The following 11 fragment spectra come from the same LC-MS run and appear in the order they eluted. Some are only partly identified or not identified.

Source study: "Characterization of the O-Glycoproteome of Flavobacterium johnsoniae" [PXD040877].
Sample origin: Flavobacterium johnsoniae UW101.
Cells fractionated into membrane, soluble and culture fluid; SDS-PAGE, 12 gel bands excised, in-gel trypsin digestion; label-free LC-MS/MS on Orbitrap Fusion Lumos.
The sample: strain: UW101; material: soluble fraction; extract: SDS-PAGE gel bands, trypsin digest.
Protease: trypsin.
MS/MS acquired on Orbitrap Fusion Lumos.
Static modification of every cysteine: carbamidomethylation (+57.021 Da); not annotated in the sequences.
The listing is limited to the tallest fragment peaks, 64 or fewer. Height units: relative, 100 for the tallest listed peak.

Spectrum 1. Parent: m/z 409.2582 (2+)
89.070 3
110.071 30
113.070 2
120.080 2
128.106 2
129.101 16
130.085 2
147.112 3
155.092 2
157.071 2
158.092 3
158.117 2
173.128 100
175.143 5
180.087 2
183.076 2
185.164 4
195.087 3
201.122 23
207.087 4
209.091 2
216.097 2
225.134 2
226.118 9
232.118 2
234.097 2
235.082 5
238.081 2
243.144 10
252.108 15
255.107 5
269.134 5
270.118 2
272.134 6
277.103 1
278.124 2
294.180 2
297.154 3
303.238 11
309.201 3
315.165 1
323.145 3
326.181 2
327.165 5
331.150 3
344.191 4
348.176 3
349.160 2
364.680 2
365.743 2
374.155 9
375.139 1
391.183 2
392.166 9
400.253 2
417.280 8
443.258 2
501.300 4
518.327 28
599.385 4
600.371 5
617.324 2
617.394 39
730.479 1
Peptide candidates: no peptide assigned
Precursor neutral mass: 816.502 Da

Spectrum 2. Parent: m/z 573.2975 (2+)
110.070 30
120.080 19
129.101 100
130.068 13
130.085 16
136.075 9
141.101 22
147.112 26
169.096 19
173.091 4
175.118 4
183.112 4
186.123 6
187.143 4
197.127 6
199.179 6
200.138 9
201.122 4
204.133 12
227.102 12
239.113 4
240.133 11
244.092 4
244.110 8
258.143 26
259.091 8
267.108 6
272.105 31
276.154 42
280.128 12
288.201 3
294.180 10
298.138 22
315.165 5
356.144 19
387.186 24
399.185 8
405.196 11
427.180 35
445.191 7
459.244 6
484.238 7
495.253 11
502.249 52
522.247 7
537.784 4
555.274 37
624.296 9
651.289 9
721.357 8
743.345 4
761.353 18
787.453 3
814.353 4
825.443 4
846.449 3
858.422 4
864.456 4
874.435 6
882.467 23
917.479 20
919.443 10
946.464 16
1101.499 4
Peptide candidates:
1. AKGTM[Oxidation]SFLFK | tentative, 45%
Precursor neutral mass: 1144.580 Da
Identified fragments: 120.080 [imm. F] | 129.101 [y1-H2O] | 130.085 [y1-NH3] | 147.112 [y1] | 183.112 [b2-NH3] | 200.138 [b2] | 240.133 [b3-NH3] | 294.180 [y2] | 537.784 [y9++] | 825.443 [y7-CH4SO] | 882.467 [y8-CH4SO] | 946.464 [y8]

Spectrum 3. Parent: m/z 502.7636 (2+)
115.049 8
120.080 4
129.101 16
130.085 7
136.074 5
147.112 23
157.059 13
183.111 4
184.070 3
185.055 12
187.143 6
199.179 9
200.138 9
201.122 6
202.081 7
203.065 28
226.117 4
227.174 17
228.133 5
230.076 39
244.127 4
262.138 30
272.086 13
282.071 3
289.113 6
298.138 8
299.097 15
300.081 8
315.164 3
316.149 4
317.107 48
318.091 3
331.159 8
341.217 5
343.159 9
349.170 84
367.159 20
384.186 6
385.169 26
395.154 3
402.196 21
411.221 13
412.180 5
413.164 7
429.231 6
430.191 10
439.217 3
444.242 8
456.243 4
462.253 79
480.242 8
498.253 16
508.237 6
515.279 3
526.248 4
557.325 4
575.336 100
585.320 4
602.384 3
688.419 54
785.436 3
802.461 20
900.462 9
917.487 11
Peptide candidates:
1. NDSIESVLK | fair, 75%
Precursor neutral mass: 1003.513 Da
Identified fragments: 129.101 [y1-H2O] | 130.085 [y1-NH3] | 147.112 [y1] | 202.081 [a2] | 230.076 [b2] | 289.113 [a3] | 298.138 [DSI-H2O internal] | 299.097 [b3-H2O] | 300.081 [b3-NH3] | 316.149 [DSI internal] | 317.107 [b3] | 402.196 [a4] | 412.180 [b4-H2O] | 413.164 [b4-NH3] | 429.231 [IESV internal] | 430.191 [b4] | 557.325 [y5-H2O] | 575.336 [y5] | 688.419 [y6]

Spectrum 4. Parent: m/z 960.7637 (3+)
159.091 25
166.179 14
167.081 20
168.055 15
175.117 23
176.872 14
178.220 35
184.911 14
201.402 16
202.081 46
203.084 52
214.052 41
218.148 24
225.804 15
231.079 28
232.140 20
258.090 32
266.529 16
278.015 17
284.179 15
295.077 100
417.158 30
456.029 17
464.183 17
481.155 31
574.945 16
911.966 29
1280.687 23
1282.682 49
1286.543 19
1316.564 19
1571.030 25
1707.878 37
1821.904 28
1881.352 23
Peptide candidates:
1. M[Oxidation]M[Oxidation]WFSSPCNPSGSVYSREELTALAK | good, 90%
Calculated monoisotopic mass: 2879.2928 Da
Cleavages seen: 6 of 24
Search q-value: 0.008
Species: Flavobacterium johnsoniae
Precursor neutral mass: 2879.269 Da
Identified fragments: 159.091 [imm. W] | 218.148 [y2] | 231.079 [b2-CH4SO] | 295.077 [b2] | 417.158 [b3-CH4SO] | 481.155 [b3] | 1280.687 [y11] | 1707.878 [y16] | 1821.904 [y17]

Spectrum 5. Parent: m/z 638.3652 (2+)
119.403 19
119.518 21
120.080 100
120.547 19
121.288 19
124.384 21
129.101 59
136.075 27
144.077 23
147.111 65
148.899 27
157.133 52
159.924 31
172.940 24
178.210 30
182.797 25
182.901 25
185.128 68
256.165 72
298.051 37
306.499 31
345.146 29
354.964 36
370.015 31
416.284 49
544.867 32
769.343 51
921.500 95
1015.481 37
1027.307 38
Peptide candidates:
1. ALAVYDNLGVLK | good, 90%
Calculated monoisotopic mass: 1274.7234 Da
Cleavages seen: 5 of 11
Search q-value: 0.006
Species: Flavobacterium johnsoniae
Precursor neutral mass: 1274.716 Da
Identified fragments: 129.101 [y1-H2O] | 136.075 [imm. Y] | 147.111 [y1] | 157.133 [a2] | 185.128 [b2] | 256.165 [b3] | 416.284 [y4] | 921.500 [y8]

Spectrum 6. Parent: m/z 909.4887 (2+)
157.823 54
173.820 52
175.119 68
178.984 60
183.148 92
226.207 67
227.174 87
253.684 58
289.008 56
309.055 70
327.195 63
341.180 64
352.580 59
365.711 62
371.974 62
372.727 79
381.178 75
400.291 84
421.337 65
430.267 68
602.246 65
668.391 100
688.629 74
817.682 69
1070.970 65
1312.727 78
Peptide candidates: no confident match
Precursor neutral mass: 1816.963 Da

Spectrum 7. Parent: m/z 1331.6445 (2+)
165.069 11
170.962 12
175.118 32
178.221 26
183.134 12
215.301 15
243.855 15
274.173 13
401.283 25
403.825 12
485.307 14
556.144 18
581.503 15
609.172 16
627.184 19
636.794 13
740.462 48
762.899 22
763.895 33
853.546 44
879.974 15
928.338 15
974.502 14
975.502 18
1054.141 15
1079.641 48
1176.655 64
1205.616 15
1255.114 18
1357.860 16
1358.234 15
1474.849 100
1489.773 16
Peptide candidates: none found
Precursor neutral mass: 2661.274 Da

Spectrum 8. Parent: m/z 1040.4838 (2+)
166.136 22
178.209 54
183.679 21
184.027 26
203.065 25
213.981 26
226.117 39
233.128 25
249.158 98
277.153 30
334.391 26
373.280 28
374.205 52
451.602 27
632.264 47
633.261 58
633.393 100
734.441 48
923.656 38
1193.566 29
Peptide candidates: unassigned
Precursor neutral mass: 2078.953 Da

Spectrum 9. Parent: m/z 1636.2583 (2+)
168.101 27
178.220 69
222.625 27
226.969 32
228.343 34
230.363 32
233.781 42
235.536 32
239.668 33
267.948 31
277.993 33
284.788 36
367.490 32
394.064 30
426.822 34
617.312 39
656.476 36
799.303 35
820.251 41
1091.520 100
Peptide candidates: unknown
Precursor neutral mass: 3270.502 Da

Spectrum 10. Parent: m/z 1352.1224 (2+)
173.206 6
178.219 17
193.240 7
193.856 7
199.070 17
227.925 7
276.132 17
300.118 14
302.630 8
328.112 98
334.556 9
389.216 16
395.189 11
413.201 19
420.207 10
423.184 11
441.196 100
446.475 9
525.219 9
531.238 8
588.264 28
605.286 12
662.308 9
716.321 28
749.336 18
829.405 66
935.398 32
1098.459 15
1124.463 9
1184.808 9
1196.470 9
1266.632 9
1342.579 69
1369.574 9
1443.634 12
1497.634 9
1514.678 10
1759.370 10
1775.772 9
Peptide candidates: not identified
Precursor neutral mass: 2702.230 Da

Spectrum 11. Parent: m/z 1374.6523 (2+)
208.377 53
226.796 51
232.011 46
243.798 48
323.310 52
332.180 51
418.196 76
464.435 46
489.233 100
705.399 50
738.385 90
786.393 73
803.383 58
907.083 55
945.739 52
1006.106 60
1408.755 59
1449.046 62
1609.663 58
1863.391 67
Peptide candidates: none found
Precursor neutral mass: 2747.290 Da